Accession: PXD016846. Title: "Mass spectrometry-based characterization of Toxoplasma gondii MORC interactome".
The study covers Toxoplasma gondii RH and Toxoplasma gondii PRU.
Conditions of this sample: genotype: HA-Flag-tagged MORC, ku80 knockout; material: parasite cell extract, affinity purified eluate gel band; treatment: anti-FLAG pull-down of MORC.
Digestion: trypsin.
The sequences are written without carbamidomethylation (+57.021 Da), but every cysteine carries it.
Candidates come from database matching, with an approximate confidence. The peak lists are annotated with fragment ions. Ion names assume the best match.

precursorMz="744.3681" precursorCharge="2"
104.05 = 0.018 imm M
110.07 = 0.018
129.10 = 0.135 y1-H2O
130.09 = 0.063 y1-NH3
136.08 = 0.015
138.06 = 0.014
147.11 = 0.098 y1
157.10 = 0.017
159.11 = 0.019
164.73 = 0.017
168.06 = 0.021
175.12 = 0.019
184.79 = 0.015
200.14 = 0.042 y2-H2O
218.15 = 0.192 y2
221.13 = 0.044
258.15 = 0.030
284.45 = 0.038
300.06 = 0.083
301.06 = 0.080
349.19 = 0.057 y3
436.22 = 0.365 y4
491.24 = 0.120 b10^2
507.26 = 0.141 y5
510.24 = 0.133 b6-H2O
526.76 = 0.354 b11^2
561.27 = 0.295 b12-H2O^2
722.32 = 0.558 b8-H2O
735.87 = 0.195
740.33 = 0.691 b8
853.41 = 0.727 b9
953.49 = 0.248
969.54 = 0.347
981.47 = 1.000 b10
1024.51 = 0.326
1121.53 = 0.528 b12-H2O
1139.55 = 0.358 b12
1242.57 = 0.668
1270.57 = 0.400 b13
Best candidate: EGGGRAPDLQASMAK, probability 0.99
Modifications: none; Monoisotopic mass: 1486.7198 Da; Precursor error: +1.2 ppm; Intensity explained: 74%; Measured neutral mass: 1486.722 Da